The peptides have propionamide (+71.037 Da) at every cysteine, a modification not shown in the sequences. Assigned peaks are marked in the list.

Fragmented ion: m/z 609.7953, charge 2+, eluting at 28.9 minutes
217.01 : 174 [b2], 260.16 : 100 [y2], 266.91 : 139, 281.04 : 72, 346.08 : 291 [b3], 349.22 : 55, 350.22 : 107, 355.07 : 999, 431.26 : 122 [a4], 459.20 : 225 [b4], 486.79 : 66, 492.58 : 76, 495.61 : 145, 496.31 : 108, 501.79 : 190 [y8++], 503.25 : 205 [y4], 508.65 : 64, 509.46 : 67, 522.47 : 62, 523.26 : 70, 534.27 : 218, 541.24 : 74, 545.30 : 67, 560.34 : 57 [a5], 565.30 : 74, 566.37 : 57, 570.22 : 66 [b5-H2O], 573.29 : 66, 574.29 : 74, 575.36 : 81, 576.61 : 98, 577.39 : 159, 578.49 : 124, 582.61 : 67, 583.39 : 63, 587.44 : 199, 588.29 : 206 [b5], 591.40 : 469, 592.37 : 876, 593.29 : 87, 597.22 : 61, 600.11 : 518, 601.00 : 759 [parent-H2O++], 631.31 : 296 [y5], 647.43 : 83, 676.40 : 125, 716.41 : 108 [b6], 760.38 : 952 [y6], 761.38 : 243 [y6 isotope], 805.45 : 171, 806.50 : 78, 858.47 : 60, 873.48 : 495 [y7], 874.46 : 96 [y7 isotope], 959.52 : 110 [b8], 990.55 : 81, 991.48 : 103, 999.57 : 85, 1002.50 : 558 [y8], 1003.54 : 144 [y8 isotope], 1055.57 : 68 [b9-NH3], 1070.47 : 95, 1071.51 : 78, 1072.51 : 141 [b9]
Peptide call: SEEIEQNELK, near certain
Modified residues: none; Monoisotopic mass: 1217.5776 Da; Matched intensity: 47%; Cleavages seen: 7 of 9; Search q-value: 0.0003; Source protein: Sporulation protein (CD630_27170, Q183F0); Species: Clostridioides difficile; Observed mass: 1217.576 Da; Order not fixed by the main ion series: S1-E2, N7-E8

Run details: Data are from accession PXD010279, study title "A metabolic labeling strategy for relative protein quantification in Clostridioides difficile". The biological material was derived from Clostridioides difficile 630. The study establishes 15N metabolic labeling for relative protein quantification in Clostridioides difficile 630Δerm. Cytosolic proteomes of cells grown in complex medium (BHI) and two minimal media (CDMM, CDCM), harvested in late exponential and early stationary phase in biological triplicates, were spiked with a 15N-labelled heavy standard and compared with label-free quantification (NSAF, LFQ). The sample: strain: 630Δerm; material: cells; extract: cytosolic protein fraction; medium: brain heart infusion (BHI) complex medium; time: late exponential phase; internal standard: 15N-labelled cells grown on 15N-CDCM. The digest was prepared with trypsin. The peptide ions were fragmented by CID; the mass spectrometer was LTQ Orbitrap Velos. Expect fragment mass errors of up to 0.5 m/z.